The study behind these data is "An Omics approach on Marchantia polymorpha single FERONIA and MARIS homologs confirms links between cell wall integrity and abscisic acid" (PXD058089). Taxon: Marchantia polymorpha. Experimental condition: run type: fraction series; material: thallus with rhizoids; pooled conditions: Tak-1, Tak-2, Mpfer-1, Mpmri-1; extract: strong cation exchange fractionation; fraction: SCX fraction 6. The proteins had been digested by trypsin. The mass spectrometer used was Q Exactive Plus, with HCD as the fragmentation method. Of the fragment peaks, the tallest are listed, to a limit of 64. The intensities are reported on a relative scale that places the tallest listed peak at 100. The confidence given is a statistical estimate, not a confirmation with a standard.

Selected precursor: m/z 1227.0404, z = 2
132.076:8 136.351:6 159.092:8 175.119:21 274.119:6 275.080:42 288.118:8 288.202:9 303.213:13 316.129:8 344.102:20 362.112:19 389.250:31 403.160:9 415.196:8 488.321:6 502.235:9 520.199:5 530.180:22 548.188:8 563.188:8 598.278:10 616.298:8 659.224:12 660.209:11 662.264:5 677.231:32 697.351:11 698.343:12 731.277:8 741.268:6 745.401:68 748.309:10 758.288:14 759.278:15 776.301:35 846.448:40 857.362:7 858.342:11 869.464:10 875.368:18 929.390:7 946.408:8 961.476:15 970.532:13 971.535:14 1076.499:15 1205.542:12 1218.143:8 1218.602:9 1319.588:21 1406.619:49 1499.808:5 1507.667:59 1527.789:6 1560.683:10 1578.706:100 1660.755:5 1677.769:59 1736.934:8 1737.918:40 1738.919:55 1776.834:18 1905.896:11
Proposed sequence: NC[Carbamidomethyl]SWEVVATSNEDDTPC[Carbamidomethyl]VTLR - high
Modified residues: carbamidomethylation on C2 and carbamidomethylation on C17; Formula: C100H157N29O39S2; Theoretical neutral mass: 2452.0635 Da; Explained intensity: 76%; Neutral mass: 2452.066 Da
Ion assignments: 159.092 [Imm-W]; 175.119 [y1]; 274.119 [int(SW)]; 275.080 [b2]; 288.202 [y2]; 316.129 [int(WE)]; 344.102 [b3-H2O]; 362.112 [b3]; 389.250 [y3]; 403.160 [int(SWE)]; 415.196 [int(WEV)]; 488.321 [y4]; 520.199 [a4]; 530.180 [b4-H2O]; 548.188 [b4]; 563.188 [int(C[Carbamidomethyl]SWE)]; 659.224 [b5-H2O]; 660.209 [b5-NH3]; 677.231 [b5]; 745.401 [y6]; 748.309 [a6]; 758.288 [b6-H2O]; 759.278 [b6-NH3]; 776.301 [b6]; 846.448 [y7]; 857.362 [b7-H2O]; 858.342 [b7-NH3]; 875.368 [b7]; 946.408 [b8]; 961.476 [y8]; 1076.499 [y9]; 1205.542 [y10]; 1319.588 [y11]; 1406.619 [y12]; 1507.667 [y13]; 1560.683 [y14-H2O]; 1578.706 [y14]; 1660.755 [y15-NH3]; 1677.769 [y15]; 1776.834 [y16]; 1905.896 [y17]